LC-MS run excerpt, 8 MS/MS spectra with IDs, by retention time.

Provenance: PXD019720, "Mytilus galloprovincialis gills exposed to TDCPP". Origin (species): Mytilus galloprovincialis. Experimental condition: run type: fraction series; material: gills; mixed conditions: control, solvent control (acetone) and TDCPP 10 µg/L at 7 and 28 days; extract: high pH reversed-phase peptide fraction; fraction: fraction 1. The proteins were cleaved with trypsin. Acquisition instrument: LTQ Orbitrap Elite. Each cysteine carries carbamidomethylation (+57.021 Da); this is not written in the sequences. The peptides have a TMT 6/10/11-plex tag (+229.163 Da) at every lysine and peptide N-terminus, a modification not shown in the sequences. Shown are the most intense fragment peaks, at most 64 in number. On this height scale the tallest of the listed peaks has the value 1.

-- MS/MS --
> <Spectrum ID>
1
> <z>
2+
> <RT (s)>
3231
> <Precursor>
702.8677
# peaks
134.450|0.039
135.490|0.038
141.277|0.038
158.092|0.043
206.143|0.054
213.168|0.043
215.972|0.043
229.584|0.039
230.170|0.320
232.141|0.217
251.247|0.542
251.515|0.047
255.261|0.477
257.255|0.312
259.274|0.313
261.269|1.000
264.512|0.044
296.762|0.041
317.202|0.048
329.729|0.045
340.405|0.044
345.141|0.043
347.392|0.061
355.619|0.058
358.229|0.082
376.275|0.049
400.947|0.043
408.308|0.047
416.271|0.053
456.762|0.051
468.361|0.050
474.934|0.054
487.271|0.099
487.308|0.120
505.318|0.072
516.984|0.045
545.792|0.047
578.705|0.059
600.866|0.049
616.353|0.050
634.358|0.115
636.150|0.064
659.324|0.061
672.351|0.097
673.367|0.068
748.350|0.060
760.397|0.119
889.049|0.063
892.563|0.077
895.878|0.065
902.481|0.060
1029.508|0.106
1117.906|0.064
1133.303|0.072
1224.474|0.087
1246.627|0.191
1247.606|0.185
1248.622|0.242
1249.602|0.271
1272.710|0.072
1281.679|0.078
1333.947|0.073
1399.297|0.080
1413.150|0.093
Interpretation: SVAEGSAAGVDGR
Estimated confidence: 90%
Other candidates: none in contention
Assignments: y2 at 232.141; b1 at 317.202; b2 at 416.271; b3 at 487.308; b4 at 616.353; b5 at 673.367; b6 at 760.397; b8 at 902.481; y1-17 at 158.092; cleaved tag at 230.170

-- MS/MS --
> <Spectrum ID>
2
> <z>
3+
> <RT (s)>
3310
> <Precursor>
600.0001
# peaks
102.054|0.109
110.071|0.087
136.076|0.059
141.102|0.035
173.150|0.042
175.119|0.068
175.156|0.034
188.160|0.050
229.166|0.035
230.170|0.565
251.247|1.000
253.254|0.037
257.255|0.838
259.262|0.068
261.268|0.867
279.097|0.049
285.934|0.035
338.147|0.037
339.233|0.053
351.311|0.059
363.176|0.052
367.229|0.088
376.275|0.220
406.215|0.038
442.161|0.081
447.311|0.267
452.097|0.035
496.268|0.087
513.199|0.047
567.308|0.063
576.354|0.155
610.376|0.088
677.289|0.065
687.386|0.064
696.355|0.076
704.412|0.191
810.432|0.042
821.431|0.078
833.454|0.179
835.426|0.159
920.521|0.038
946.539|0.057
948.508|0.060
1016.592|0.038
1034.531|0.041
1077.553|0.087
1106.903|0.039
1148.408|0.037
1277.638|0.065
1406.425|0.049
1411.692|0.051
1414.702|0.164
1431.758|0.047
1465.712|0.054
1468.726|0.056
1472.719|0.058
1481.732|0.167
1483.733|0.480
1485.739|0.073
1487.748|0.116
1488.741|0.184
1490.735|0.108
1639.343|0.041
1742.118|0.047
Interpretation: HEAERLEQEAK
Estimated confidence: 99%
Other candidates: none in contention
Assignments: y1 at 376.275; y2 at 447.311; y3 at 576.354; y4 at 704.412; y5 at 833.454; y6 at 946.539; y10 at 1431.758; b1 at 367.229; b2 at 496.268; b3 at 567.308; b4 at 696.355; y4-17 at 687.386; b5-17 at 835.426; b6-17 at 948.508; b7-17 at 1077.553; a1 at 339.233; imm E at 102.054; imm H at 110.071; cleaved tag at 230.170

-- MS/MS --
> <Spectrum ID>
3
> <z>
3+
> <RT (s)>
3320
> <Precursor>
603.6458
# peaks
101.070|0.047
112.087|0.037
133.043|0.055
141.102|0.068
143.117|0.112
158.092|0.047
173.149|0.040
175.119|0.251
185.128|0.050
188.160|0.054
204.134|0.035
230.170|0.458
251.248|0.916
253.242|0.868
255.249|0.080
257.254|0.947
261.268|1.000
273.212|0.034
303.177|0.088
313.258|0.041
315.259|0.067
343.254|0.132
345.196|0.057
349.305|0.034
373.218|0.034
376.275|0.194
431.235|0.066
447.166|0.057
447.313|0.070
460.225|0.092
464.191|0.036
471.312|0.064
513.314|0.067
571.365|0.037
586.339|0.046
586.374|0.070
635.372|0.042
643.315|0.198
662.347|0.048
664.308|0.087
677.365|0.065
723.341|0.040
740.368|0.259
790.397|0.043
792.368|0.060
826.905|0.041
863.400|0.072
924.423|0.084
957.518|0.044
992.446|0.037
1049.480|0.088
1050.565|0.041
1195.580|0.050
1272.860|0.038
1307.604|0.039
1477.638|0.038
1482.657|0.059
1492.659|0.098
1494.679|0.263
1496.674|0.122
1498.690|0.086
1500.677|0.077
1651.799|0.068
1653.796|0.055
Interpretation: DDKEAQSICER
Estimated confidence: 90%
Other candidates: none in contention
Assignments: y1 at 175.119; y3 at 464.191; y5 at 664.308; y6 at 792.368; y7 at 863.400; y8 at 992.446; b1 at 345.196; b2 at 460.225; y1-17 at 158.092; y3-17 at 447.166; imm Q at 101.070; imm R-17 at 112.087; imm C(cam) at 133.043; cleaved tag at 230.170

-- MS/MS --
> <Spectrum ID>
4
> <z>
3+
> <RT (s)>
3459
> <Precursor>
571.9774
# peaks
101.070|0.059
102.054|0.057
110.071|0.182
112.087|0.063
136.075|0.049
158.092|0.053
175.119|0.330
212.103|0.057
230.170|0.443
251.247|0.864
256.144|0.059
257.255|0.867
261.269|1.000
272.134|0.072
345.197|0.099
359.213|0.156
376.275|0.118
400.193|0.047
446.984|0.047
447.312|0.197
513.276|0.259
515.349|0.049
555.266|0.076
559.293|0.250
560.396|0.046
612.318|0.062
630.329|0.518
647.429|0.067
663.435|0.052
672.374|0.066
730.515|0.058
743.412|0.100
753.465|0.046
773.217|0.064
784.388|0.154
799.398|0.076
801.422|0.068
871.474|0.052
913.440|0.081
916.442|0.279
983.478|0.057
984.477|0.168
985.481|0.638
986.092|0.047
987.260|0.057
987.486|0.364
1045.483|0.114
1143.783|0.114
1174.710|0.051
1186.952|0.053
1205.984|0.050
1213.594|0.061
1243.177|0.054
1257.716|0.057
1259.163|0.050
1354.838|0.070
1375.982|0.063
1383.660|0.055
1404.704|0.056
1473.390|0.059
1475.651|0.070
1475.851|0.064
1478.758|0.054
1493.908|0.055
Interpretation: DVDLEDEHKR
Estimated confidence: 99%
Other candidates: none in contention
Assignments: y1 at 175.119; b1 at 345.197; b3 at 559.293; b4 at 672.374; b5 at 801.422; b6 at 916.442; b7 at 1045.483; y1-17 at 158.092; y2-17 at 515.349; imm E at 102.054; imm H at 110.071; imm R-17 at 112.087; cleaved tag at 230.170

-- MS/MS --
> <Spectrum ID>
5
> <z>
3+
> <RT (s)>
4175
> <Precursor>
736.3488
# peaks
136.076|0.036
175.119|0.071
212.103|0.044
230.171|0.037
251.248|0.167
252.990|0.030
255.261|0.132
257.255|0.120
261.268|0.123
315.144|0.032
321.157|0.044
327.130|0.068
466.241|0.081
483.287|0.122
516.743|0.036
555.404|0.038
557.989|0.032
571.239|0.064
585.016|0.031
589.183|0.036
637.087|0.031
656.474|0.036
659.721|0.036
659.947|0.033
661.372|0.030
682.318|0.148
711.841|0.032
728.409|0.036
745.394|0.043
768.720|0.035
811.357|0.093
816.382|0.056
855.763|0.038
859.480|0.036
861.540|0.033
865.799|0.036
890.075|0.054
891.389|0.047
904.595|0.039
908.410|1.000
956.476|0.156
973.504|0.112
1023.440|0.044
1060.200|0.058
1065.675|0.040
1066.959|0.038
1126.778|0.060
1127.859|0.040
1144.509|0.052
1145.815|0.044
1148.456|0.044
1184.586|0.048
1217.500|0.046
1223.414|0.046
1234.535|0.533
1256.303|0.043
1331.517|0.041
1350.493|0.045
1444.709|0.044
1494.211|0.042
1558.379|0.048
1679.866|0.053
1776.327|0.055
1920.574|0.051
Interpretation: NRPFNDPNDPESEQYR
Estimated confidence: 90%
Other candidates: none in contention
Assignments: y1 at 175.119; y3 at 466.241; y5 at 682.318; y6 at 811.357; y7 at 908.410; y8 at 1023.440; y10 at 1234.535; b6 at 973.504; y2-17 at 321.157; y7-17 at 891.389; y10-17 at 1217.500; b2-17 at 483.287; b6-17 at 956.476; internal PN at 212.103; internal NDP at 327.130; internal PESEQ at 571.239; imm Y at 136.076; cleaved tag at 230.171

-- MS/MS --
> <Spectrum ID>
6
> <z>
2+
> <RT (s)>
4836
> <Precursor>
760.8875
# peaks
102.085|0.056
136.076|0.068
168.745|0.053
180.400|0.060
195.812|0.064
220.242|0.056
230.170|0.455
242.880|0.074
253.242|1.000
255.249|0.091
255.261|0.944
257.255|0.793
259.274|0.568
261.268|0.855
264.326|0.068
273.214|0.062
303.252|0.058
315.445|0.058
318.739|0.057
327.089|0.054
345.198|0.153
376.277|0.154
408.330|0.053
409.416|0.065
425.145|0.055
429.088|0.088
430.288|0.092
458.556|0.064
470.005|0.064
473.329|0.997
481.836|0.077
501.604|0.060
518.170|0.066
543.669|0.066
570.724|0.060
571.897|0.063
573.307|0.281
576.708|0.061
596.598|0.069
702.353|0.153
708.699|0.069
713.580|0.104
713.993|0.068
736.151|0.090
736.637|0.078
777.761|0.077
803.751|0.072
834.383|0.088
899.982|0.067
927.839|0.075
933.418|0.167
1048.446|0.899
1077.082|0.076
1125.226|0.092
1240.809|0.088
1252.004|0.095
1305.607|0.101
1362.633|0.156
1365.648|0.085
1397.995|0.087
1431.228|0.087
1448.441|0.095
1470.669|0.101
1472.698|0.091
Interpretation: DIDECADPK
Estimated confidence: 99%
Other candidates: none in contention
Assignments: y1 at 376.277; y2 at 473.329; b1 at 345.198; b3 at 573.307; b4 at 702.353; b6 at 933.418; b7 at 1048.446; a2 at 430.288; cleaved tag at 230.170

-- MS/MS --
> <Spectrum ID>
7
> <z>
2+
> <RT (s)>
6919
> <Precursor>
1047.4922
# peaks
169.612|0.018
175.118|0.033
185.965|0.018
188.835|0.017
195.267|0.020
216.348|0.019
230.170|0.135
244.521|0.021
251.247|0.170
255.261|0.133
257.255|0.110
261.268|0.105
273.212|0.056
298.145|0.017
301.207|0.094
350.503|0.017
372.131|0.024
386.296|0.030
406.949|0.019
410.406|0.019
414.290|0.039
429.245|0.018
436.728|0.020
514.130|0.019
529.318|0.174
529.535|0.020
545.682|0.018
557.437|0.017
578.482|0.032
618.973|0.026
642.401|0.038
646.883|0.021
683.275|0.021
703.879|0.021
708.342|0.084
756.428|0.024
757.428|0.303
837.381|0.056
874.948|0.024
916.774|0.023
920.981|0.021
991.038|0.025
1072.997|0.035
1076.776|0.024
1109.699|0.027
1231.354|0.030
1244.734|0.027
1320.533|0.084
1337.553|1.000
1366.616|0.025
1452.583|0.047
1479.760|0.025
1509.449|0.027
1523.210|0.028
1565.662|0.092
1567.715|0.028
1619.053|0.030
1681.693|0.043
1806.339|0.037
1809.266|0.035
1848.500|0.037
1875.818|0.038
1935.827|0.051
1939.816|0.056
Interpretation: ALDLDPNCEEANQGYR
Estimated confidence: 99%
Other candidates: none in contention
Assignments: y1 at 175.118; y6 at 708.342; y7 at 837.381; y11 at 1337.553; y12 at 1452.583; y13 at 1565.662; b1 at 301.207; b2 at 414.290; b3 at 529.318; b4 at 642.401; b5 at 757.428; y11-17 at 1320.533; a1 at 273.212; a2 at 386.296; internal PNC at 372.131; cleaved tag at 230.170

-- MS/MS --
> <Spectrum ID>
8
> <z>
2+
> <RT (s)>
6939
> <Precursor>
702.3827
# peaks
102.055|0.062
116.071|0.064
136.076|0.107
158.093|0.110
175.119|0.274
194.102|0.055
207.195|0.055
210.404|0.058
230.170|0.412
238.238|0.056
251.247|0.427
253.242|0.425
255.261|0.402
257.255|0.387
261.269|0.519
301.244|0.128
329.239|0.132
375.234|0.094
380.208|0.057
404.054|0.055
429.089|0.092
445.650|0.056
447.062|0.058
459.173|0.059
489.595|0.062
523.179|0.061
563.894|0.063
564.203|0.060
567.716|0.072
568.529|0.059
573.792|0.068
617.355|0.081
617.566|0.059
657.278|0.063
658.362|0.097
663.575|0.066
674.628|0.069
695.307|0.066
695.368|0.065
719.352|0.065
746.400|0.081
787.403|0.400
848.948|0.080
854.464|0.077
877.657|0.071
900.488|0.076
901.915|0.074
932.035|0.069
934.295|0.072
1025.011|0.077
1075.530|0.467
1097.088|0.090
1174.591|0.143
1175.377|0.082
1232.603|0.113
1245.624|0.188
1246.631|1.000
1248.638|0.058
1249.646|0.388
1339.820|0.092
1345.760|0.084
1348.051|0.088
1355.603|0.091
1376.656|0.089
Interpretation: VAEEEIESLR
Estimated confidence: 99%
Other candidates: none in contention
Assignments: y1 at 175.119; y3 at 375.234; y5 at 617.355; y6 at 746.400; y9 at 1075.530; b1 at 329.239; b4 at 658.362; b5 at 787.403; b6 at 900.488; y1-17 at 158.093; a1 at 301.244; internal AEEE at 459.173; imm E at 102.055; cleaved tag at 230.170